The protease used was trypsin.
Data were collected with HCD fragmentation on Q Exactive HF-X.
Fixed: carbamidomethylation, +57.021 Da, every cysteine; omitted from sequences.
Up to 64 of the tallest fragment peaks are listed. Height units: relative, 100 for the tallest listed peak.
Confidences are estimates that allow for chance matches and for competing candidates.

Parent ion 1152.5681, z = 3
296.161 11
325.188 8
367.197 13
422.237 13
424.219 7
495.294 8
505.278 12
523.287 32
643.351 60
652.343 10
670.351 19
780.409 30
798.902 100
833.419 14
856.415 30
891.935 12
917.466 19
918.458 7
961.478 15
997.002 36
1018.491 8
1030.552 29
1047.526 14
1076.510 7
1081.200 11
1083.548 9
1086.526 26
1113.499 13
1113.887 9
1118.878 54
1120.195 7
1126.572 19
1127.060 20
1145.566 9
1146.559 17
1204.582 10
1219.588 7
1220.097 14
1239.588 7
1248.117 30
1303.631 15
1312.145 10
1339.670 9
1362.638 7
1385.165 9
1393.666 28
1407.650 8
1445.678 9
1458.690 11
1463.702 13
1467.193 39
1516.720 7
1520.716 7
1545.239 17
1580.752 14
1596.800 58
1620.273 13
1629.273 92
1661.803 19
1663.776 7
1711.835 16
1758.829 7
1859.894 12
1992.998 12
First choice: TPPAGVFYQGWSATPIAN[+0.9840]GSLGHDIHHPRGDAK
Assignment confidence: confident
Modifications: deamidation on N18 | Mass error: +0.5 ppm | Explained intensity: 89% | Bonds covered: 22 of 32 | Precursor neutral mass: 3454.682 Da | Stretches of unproven order: S12-A13, P15-I16, G19-L21, G22-H23, P28-K33
Peak annotations:
296.161 11 b3
325.188 8 int. PAGV
367.197 13 b4
422.237 13 int. PPAGV
424.219 7 b5
495.294 8 a6
505.278 12 b6-H2O
523.287 32 b6
643.351 60 y6
652.343 10 b7-H2O
670.351 19 b7
780.409 30 y7
798.902 100 y15++
833.419 14 b8
856.415 30 y16++
891.935 12 y17++
917.466 19 y8
918.458 7 ?
961.478 15 b9
997.002 36 y19++
1018.491 8 b10
1030.552 29 y9
1047.526 14 y20++
1076.510 7 ?
1081.200 11 ?
1083.548 9 ?
1086.526 26 y31+++
1113.499 13 ?
1113.887 9 ?
1118.878 54 y32+++
1120.195 7 ?
1126.572 19 y22++
1127.060 20 ?
1145.566 9 y10
1146.559 17 prec-H2O+++
1204.582 10 b11
1219.588 7 y23++
1220.097 14 y23++ M+1
1239.588 7 y24-NH3++
1248.117 30 y24++
1303.631 15 y25-NH3++
1312.145 10 y25++
1339.670 9 y12
1362.638 7 b13
1385.165 9 y26-NH3++
1393.666 28 y26++
1407.650 8 ?
1445.678 9 b14-H2O
1458.690 11 y27-NH3++
1463.702 13 b14
1467.193 39 y27++
1516.720 7 y28++
1520.716 7 ?
1545.239 17 y29++
1580.752 14 y30++
1596.800 58 y15
1620.273 13 y31-H2O++
1629.273 92 y31++
1661.803 19 ?
1663.776 7 ?
1711.835 16 y16
1758.829 7 ?
1859.894 12 b18
1992.998 12 y19